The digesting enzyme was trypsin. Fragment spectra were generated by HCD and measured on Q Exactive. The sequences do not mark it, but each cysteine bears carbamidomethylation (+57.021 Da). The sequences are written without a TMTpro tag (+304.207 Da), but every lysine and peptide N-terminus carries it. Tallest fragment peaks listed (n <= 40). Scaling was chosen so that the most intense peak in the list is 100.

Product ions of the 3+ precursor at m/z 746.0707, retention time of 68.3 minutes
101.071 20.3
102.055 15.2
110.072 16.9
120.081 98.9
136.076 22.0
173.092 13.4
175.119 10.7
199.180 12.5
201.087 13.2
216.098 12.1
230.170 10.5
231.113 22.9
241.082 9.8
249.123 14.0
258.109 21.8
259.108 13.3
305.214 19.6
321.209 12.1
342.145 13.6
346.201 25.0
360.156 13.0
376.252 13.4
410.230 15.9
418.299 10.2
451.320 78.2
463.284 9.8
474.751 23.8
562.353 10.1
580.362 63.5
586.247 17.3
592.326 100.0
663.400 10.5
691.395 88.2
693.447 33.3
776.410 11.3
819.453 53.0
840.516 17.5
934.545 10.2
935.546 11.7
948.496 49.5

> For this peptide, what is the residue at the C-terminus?
Lysine (K)

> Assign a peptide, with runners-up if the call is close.
ASEVQEFTAEFLEK (very high, 99%)

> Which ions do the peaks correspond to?
| m/z | ion |
|---|---|
| 101.071 | imm(Q) |
| 102.055 | imm(E) |
| 120.081 | imm(F) |
| 173.092 | TA internal |
| 201.087 | AE internal |
| 231.113 | FT-18 internal |
| 249.123 | FT internal |
| 258.109 | QE internal |
| 305.214 | whole tag |
| 376.252 | b1 |
| 451.320 | y1 |
| 463.284 | b2 |
| 562.353 | y2-18 |
| 580.362 | y2 |
| 592.326 | b3 |
| 663.400 | a4 |
| 691.395 | b4 |
| 693.447 | y3 |
| 819.453 | b5 |
| 840.516 | y4 |
| 948.496 | b6 |

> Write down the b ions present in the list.
b1, b2, b3, b4, b5 and b6.